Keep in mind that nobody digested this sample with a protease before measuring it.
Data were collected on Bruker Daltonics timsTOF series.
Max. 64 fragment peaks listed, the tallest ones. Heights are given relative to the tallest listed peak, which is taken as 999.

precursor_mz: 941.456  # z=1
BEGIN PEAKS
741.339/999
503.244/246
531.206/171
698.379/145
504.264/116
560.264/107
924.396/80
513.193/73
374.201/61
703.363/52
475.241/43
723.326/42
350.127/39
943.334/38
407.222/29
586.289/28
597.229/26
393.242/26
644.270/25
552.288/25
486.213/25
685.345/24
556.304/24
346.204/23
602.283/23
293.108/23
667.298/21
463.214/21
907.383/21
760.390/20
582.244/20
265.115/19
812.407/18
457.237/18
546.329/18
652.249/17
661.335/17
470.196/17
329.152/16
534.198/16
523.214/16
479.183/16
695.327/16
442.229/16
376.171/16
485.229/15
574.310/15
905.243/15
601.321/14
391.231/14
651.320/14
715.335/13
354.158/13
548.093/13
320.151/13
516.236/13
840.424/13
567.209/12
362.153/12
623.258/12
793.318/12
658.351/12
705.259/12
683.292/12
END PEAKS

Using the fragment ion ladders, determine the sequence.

With a charge of 1+, the precursor at m/z 941.456 amounts to 940.449 Da as a neutral molecule.

y ladder, read from the C-terminal end, beginning with water plus a proton (19.018):
y? 531.206: +512.188 = a stretch that the mass alone does not identify
y? 741.339: +210.133 = a gap that could be L/I + P
y? 840.424: +99.085 = V
Going from the last y ion to the whole peptide (MH+): 101.03 = T

b-ion series, N-terminus onward, starting at 1.007 (a proton):
b? 574.310: +573.303 = a stretch that the mass alone does not identify
b? 703.363: +129.053 = E
b? 760.390: +57.027 = G
Last b -> MH+ - H2O (whole peptide): 163.06 = Y

b 574.310 plus y 531.206 differs from the neutral mass plus two protons by 163.05 = Y

That gives TV{210.133}YEGY; these steps do not settle the rest.

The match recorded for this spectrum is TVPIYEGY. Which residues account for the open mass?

The gap of 210.133 is PI, calculated 210.137.
The peptide's calculated mass is 940.454 Da.

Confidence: 99%
Peak assignments: int(YE-CO) (265.115), int(YE) (293.108), y3-H2O (350.127), int(PIY) (374.201), b4-H2O (393.242), int(IYEG) (463.214), int(PIYE) (503.244), y4-H2O (513.193), y4 (531.206), a5 (546.329), b5-H2O (556.304), int(PIYEG) (560.264), b5 (574.310), y5 (644.270), b6-H2O (685.345), b6 (703.363), y6-H2O (723.326), y6 (741.339), b7 (760.390), y7 (840.424)